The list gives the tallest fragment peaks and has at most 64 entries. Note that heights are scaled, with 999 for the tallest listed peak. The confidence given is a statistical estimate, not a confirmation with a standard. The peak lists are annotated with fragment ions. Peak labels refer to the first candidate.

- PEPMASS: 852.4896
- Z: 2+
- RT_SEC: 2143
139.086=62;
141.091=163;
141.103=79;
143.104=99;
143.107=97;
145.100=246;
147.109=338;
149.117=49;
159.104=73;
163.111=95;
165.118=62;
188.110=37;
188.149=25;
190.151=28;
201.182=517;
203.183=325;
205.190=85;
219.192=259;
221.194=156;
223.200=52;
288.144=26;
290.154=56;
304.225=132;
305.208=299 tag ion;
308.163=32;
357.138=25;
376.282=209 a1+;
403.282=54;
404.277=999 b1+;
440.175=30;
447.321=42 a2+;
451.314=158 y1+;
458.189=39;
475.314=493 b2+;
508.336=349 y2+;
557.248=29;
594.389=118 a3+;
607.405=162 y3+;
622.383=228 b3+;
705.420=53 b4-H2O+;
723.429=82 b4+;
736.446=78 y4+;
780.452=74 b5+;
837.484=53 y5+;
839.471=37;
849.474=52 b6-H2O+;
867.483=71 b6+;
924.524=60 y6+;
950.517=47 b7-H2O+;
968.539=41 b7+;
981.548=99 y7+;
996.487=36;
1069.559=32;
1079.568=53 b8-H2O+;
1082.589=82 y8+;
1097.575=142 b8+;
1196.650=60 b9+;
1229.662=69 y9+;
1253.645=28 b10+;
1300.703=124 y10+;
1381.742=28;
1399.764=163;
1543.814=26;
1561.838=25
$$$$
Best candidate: (itraq8)-VAFTGSTEVGK(itraq8) [confident, 99%]
Formula: C62[13C]14H126N18[15N]2O23; Calculated mass: 1702.9715 Da; Error: -4.0 ppm; Explained intensity: 54%; Bond coverage: 10 of 10; Order not fixed by the main ion series: none

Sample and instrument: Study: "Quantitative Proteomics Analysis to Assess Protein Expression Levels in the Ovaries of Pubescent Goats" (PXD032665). The sample analysed here came from Capra hircus. Recorded for this sample: strain: Anhui white goat; material: ovary; itraq mix: prepubertal and pubertal ovaries. Enzyme used for proteolysis: trypsin. The data come from Q Exactive HF.